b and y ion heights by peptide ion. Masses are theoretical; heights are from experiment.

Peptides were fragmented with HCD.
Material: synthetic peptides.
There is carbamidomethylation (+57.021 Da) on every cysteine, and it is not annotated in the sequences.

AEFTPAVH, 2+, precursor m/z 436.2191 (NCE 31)
156.077	93	y1+
201.087	53	b2+
212.121	12	y4++
255.145	42	y2+
326.182	11	y3+
423.235	100	y4+
524.283	22	y5+
671.351	12	y6+

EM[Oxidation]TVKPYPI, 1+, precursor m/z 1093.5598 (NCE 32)
229.155	19	y2+
277.085	9	b2+
378.133	14	b3+
477.201	7	b4+
489.271	5	y4+
617.366	11	y5+
865.412	6	b7+
962.465	15	b8+
964.517	100	y8+

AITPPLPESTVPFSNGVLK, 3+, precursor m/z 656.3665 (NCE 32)
147.113	8	y1+
185.128	21	b2+
260.197	9	y2+
286.176	7	b3+
416.287	4	y4+
431.245	67	y8++
480.779	2	y9++
530.330	4	y5+
593.366	4	b6+
617.362	23	y6+
687.867	3	y13++
764.430	19	y7+
841.462	11	y16++
861.483	100	y8+
906.493	2	b9+
960.551	2	y9+
1007.541	5	b10+
1106.609	1	b11+
1374.726	4	y13+

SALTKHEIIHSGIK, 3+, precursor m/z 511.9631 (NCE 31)
147.113	55	y1+
159.076	43	b2+
159.113	5	y3++
251.155	8	b5++
260.197	4	y2+
271.158	9	y5++
272.160	10	b3+
317.218	3	y3+
373.208	7	b4+
384.206	15	b7++
404.250	16	y4+
440.748	8	b8++
517.293	51	y9++
541.309	33	y5+
565.819	5	b10++
581.341	24	y10++
609.336	15	b11++
631.864	58	y11++
637.846	20	b12++
638.362	26	b6+
654.393	38	y6+
688.406	100	y12++
694.388	13	b13++
723.925	11	y13++
767.405	8	b7+
767.477	9	y7+
880.489	8	b8+
896.520	16	y8+
1033.579	17	y9+